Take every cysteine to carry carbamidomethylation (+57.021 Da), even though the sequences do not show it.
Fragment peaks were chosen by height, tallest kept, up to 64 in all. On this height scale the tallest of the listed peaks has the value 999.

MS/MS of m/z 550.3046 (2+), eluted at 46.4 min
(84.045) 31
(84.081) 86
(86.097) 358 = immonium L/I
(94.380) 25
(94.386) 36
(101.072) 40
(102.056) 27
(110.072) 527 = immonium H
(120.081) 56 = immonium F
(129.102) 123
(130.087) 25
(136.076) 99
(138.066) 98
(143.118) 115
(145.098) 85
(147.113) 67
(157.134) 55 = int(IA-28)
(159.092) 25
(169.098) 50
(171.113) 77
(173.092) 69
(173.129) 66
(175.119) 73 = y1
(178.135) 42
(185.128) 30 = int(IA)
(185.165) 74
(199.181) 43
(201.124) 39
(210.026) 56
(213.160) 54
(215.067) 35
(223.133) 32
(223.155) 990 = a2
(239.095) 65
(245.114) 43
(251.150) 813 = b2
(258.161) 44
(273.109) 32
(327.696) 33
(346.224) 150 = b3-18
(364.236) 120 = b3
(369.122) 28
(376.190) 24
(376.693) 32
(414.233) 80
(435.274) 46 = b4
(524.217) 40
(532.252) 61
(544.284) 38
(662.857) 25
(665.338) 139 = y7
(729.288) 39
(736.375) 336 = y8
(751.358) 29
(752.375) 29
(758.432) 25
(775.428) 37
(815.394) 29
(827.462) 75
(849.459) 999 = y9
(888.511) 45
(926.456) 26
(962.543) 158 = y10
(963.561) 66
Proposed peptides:
  HIIAGASAFGR [99%]
Modified residues: none | Precursor mass error: +1.1 ppm | Bonds covered: 5 of 10 | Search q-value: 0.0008 | Protein: Ubiquitin carboxyl-terminal hydrolase 7 (WBGene00203250, A0A2A6BMF9) | Residues: 1394-1404 | Organism: Pristionchus pacificus

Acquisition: Species listed for the study: Caenorhabditis briggsae and Pristionchus pacificus. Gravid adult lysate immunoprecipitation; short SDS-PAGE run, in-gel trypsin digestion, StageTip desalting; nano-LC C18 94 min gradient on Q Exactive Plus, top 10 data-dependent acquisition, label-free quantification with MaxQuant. Sample details: material: whole animals (gravid adults); genotype: wild type; treatment: IgG control (rabbit IgG); time: adult; extract: immunoprecipitation. The enzyme used for digestion was trypsin. How were the spectra acquired? On Q Exactive Plus, using HCD.